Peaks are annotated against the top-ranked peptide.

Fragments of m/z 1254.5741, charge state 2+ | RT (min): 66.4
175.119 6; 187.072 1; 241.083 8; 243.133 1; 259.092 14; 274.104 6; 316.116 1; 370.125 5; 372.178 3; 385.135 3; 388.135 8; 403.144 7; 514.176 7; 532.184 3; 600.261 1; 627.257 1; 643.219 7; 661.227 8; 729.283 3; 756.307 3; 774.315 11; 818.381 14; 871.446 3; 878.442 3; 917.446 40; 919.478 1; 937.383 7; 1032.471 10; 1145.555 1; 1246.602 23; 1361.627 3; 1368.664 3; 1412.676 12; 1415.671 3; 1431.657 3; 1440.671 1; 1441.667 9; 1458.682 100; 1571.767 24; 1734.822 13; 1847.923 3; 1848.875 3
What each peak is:
175.119  y1
818.381  y7
917.446  y8
1032.471  y9
1145.555  y10
1246.602  y11
1361.627  y12
1458.682  y13
1571.767  y14
1734.822  y15
1847.923  y16
274.104  b3
403.144  b4
532.184  b5
661.227  b6
774.315  b7
937.383  b8
1440.671  y13-H2O
1441.667  y13-NH3
385.135  b4-H2O
514.176  b5-H2O
643.219  b6-H2O
756.307  b7-H2O
187.072  int(GE)
241.083  int(EE-H2O)
243.133  int(EL)
259.092  int(EE)
316.116  int(GEE)
370.125  int(EEE-H2O)
372.178  int(EEL)
388.135  int(EEE)
Peptide call: SGEEEELYLPDTIDVGTS[Formyl]NQQR (0.60); else SGEEEELYLPDTIDVGT[Formyl]SNQQR (0.20)
The site of the modification is ambiguous.
Protein match: Ras-related protein RABG3f (RABG3F, Q9LS94)
Taxon: Arabidopsis thaliana
Neutral mass: 2507.134 Da

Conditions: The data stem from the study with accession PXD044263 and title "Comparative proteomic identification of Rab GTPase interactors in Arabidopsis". This one is from Arabidopsis thaliana. Recorded for this sample: strain: Col-0; material: roots; treatment: naphthyl acetic acid; dose: 5 µM; time: 3 days after treatment (17 days growth); medium: 0.3x Murashige and Skoog, 1% sucrose, liquid; extract: anti-GFP co-immunoprecipitation of crosslinked microsomes. Enzyme used for proteolysis: trypsin. For these measurements the instrument was Q Exactive.